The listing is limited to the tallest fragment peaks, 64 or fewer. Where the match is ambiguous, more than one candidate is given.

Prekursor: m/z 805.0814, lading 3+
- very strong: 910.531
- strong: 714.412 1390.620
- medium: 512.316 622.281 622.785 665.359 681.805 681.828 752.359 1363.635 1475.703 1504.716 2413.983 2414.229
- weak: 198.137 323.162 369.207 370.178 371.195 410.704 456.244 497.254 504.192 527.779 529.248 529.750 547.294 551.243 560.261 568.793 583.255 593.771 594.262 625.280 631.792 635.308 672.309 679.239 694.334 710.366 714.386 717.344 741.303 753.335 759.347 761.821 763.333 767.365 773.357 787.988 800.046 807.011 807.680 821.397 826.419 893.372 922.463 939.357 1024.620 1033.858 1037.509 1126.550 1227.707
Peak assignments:
m/z 714.412: y7+
m/z 910.531: y9+
m/z 512.316: y10++
m/z 1227.707: y12+
m/z 529.248: b10++
m/z 593.771: b11++
m/z 622.281: b12++
m/z 1390.620: b13+
m/z 752.359: b14++
m/z 529.750: b10++ 13C
m/z 622.785: b12++ 13C
Candidate peptides:
1. LDLYSHDAAAEGFIPVPNSAVVK (0.90)
Molecular formula: C110H169N27O34; Calculated monoisotopic mass: 2412.2325 Da; Intensity explained: 59%; Bonds covered: 6 of 22; From protein: Membrane-fusion protein-like protein (Amuc_1060, B2UR01); Location: 373-395; Species: Akkermansia muciniphila; Neutral mass: 2412.222 Da; Stretches of unproven order: L1-A10, P15-V16, P17-K23

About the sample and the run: In terms of species, the sample is from Akkermansia muciniphila ATCC BAA-835. Sample conditions: strain: ATCC BAA-835; treatment: monoculture; medium: BHI base medium; material: cell pellet; time: 24 h. Protein digestion was performed with trypsin. The experiment used timsTOF Pro as its mass spectrometer.